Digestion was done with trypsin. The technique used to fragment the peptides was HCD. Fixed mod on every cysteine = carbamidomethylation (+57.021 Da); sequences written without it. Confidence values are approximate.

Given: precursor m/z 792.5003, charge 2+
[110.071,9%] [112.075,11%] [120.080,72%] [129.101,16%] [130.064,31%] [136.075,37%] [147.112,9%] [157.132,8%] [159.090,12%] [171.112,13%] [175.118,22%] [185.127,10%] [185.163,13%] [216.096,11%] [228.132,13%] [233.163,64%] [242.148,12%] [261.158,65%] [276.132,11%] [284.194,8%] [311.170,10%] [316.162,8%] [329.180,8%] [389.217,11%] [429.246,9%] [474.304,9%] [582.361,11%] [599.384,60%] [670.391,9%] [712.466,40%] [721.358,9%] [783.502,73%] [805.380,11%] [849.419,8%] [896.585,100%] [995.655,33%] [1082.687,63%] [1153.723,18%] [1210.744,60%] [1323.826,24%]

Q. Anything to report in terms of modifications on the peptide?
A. No modification to report.

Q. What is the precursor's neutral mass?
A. The expression (m/z − 1.00728) × 2 evaluates to 1582.986 Da.

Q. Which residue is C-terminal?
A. Arginine, R.

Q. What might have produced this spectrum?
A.
* FLLGASVLALPLLTR (confidence 99%)

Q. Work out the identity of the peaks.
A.
  120.080 Imm-F
  157.132 int LA-CO
  171.112 int LG
  175.118 y1
  185.127 int LA
  216.096 int GAS
  233.163 a2
  242.148 int LGA
  261.158 b2
  284.194 int LLG
  329.180 int LGAS
  582.361 y5-NH3
  599.384 y5
  670.391 b7-H2O
  712.466 y6
  783.502 y7
  896.585 y8
  995.655 y9
  1082.687 y10
  1153.723 y11
  1210.744 y12
  1323.826 y13